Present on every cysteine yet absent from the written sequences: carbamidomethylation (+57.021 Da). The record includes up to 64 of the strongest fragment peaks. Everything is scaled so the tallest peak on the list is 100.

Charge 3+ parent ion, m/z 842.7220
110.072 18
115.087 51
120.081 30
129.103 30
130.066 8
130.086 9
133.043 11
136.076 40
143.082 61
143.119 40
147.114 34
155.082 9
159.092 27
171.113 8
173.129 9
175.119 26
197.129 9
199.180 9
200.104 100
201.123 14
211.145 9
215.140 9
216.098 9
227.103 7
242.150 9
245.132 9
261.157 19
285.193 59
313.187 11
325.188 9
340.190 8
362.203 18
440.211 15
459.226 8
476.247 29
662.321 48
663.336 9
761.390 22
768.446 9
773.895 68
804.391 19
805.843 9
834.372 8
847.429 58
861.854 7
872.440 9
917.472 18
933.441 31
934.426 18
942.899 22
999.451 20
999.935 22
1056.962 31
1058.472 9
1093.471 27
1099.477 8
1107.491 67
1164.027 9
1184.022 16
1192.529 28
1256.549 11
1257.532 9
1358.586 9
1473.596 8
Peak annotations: 110.072 Imm-H | 115.087 a2 | 120.081 Imm-F | 129.103 y1-H2O | 130.086 y1-NH3 | 133.043 Imm-C(cam) | 136.076 Imm-Y | 143.082 b2 | 143.119 int GL-CO | 147.114 y1 | 159.092 Imm-W | 171.113 int GL | 197.129 int LT-H2O | 200.104 b3 | 215.140 int LT | 216.098 int NT | 242.150 int AGL | 261.157 y2 | 285.193 a4 | 313.187 b4 | 362.203 y3 | 459.226 y4-NH3 | 476.247 y4 | 662.321 y5 | 761.390 y6 | 917.472 b9 | 933.441 y8 | 942.899 y15^2 | 999.451 y16^2 | 1056.962 y17^2 | 1093.471 y9 | 1107.491 y18^2 | 1164.027 y19^2 | 1184.022 y20-NH3^2 | 1192.529 y20^2 | 1256.549 y10
Possible sequences: {"AAGLTDIFQHDTYCGDVWNTNK": 0.99}
PTMs: only the fixed ones; Chemical formula: C110H160N30O37S; Matched intensity: 71%; Source protein: Coiled-coil domain-containing protein 127 (CCDC127, Q96BQ5); Position in protein: 206-227; Species: Homo sapiens; Measured neutral mass: 2525.144 Da; Order not fixed by the main ion series: F8-Q9, H10-T12, G15-D16

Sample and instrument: The sample is from Homo sapiens. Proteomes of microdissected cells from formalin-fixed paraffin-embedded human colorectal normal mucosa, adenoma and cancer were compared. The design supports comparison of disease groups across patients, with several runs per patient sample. Sample details: material: colorectal tissue, microdissected cells (FFPE); clinical group: adenoma. Precursors were fragmented using HCD.